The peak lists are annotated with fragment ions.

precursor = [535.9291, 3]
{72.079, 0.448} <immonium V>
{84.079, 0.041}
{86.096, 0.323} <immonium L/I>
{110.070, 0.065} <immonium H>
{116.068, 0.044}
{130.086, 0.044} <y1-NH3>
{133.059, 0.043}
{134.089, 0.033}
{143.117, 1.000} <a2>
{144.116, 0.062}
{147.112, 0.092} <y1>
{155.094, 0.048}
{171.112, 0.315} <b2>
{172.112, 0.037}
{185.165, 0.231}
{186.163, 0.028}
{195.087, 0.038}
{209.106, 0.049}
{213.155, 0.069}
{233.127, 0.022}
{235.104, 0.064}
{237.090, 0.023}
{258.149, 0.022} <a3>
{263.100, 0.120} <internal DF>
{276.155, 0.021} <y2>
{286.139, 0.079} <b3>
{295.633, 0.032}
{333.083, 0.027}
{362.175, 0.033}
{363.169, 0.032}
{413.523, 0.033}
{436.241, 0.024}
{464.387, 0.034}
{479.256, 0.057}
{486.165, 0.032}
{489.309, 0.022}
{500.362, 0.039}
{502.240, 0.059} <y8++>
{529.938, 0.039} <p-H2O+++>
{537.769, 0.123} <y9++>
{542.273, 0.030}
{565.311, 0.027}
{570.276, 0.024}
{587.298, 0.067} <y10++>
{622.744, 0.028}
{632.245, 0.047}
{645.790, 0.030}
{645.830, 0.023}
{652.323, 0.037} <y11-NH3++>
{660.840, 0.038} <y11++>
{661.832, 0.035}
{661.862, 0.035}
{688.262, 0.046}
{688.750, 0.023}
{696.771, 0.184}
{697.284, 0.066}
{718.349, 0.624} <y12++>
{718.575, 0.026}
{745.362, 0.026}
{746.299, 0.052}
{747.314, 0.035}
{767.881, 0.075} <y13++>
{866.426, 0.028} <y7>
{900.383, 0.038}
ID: AVDFVAHQSDFLEK [90%]
Monoisotopic mass: 1604.7835 Da
Error: -11.2 ppm
Observed mass: 1604.765 Da

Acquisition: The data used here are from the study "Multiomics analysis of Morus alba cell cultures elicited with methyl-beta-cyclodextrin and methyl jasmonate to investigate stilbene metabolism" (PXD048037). The biological source of the sample is Morus alba. Recorded for this sample: material: suspension culture cells; extract: total protein, phenol extraction, tryptic digest; treatment: control (unelicited); time: 72 h. Cleavage enzyme: trypsin. Which instrument and fragmentation? 6550 iFunnel Q-TOF LC/MS and CID.